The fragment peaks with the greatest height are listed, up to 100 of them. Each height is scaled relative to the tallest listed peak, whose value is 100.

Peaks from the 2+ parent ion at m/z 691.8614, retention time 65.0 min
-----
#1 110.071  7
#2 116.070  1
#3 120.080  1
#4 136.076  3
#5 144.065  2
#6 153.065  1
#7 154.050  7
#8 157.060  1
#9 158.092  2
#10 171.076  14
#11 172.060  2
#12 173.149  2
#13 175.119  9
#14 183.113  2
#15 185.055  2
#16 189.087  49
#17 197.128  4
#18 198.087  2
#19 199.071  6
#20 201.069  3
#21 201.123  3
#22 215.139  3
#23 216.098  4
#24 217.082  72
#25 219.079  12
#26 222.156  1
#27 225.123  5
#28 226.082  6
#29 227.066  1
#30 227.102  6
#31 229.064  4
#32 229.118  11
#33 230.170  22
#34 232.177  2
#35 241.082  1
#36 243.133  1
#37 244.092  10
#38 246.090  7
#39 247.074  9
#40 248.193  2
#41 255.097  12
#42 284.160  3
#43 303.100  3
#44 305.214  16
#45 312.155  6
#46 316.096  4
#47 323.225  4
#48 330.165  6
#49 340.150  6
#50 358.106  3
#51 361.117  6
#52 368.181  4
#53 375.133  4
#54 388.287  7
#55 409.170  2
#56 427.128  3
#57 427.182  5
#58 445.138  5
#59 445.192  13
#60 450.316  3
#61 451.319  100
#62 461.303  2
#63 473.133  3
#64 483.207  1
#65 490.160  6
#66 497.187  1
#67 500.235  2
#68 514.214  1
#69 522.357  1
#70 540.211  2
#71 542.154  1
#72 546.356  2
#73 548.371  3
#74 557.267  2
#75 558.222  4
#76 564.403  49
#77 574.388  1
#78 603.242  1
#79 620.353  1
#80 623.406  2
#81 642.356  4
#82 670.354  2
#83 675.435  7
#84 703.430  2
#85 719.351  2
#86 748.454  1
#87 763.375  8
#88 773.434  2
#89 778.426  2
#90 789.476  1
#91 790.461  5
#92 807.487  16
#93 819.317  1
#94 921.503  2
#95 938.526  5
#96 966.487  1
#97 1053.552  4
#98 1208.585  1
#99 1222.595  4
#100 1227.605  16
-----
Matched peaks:
a2 189.087
b2-H2O 199.071
int ID-CO 201.123
int EI-CO 215.139
int NE-CO 216.098
b2 217.082
int DM-CO 219.079
int EI-H2O 225.123
int NE-H2O 226.082
int ID 229.118
int EI 243.133
int NE 244.092
int MN 246.090
int DM 247.074
tag ion 305.214
b3-H2O 312.155
b3 330.165
int DMN 361.117
int MNE 375.133
b4-H2O 427.182
b4 445.192
y1 451.319
int DMNE 490.160
b5-H2O 558.222
y2 564.403
y3-H2O 675.435
y4-H2O 789.476
y4-NH3 790.461
y4 807.487
b7 819.317
y5-NH3 921.503
y5 938.526
y6 1053.552
Plausible peptides:
1) SEIDMNEIK[+304.2071] [almost certain]
Modified residues: a TMTpro tag on K9; Molecular formula: C52[13C]7H100N12[15N]2O21S; Monoisotopic mass: 1381.7084 Da; Share of listed intensity explained: 66%; Bond coverage: 6 of 8; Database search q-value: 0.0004; Protein match: Annexin A1 (Anxa1, P10107); Location: 304-312; Measured neutral mass: 1381.708 Da

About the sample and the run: Taxon: Mus musculus. Protease used: trypsin. Analysis was carried out on Orbitrap Fusion Lumos.